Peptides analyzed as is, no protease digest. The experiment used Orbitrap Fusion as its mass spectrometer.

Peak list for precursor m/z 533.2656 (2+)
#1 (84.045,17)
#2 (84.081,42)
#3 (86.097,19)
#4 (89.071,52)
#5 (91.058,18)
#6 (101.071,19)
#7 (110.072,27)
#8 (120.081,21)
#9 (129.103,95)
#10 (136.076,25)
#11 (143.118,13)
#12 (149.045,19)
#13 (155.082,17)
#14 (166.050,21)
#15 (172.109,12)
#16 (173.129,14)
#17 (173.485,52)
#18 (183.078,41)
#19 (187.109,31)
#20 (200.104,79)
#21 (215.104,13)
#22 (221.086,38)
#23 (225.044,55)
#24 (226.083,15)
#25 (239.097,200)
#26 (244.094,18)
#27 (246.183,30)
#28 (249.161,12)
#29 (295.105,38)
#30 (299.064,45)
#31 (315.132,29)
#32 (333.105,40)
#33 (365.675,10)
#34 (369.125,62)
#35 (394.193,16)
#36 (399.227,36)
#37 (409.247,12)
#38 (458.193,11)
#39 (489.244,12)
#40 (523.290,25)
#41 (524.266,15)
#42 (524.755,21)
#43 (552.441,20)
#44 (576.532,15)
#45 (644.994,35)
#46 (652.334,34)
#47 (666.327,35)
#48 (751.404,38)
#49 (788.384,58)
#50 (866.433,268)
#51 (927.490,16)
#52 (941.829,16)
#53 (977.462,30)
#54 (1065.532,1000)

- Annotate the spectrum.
  parent (1065.532), y7 (866.433), b2 (200.104), immonium K-NH3 (84.081), b2-NH3 (183.078), y6 (751.404), y5 (652.334), y2 (246.183), y8-NH3 (977.462), b3 (315.132), y4 (523.290), immonium Y (136.076), parent-NH3^2+ (524.755), immonium Q (101.071), immonium E-H2O (84.045), parent-H2O^2+ (524.266), y3 (409.247), a2 (172.109), internal-DVEN (458.193)

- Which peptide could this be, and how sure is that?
  AQDVENYKV (confidence 99%)

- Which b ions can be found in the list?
  b2 and b3.

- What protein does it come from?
  Inositol 1,4,5-trisphosphate-gated calcium channel ITPR3 (ITPR3, Q14573), residues 1101 to 1109.

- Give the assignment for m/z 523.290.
  At m/z 523.290 the ion is y4, which denotes the last 4 residues (NYKV), charge 1+.

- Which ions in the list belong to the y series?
  y2, y3, y4, y5, y6 and y7.